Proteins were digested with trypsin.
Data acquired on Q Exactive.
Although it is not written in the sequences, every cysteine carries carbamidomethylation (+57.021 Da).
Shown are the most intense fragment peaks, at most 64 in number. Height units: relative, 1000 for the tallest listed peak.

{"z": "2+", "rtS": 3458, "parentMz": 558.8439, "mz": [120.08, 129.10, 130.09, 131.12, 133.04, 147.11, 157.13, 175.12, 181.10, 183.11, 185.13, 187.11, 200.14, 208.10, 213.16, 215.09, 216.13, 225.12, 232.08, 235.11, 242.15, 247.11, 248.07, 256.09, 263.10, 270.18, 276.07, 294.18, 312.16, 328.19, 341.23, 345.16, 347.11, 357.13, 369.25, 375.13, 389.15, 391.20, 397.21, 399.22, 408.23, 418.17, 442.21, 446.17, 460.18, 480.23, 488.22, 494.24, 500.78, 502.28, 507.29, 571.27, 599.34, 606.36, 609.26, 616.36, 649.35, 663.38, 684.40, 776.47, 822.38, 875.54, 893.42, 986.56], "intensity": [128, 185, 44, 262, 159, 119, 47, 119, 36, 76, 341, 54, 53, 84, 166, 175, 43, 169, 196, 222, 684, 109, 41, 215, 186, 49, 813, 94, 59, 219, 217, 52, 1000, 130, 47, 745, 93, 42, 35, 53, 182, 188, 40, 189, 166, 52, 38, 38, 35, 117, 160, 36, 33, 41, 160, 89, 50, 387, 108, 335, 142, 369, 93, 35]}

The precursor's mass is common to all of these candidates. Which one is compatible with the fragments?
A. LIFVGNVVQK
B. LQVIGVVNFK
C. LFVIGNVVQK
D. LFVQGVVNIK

LQVIGVVNFK (B). Totals of matched b and y ions: 2 for A, 9 for B, 2 for C and 1 for D.

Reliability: confident, 99%
Peak assignments: 120.08: imm(F) | 129.10: y1-H2O+ | 130.09: y1-NH3+ | 147.11: y1+ | 225.12: b2-NH3+ | 242.15: b2+ | 270.18: internal-VIG | 294.18: y2+ | 369.25: internal-VIGV | 391.20: y3-NH3+ | 408.23: y3+ | 507.29: y4+ | 606.36: y5+ | 663.38: y6+ | 776.47: y7+ | 875.54: y8+ | 986.56: y9-NH3+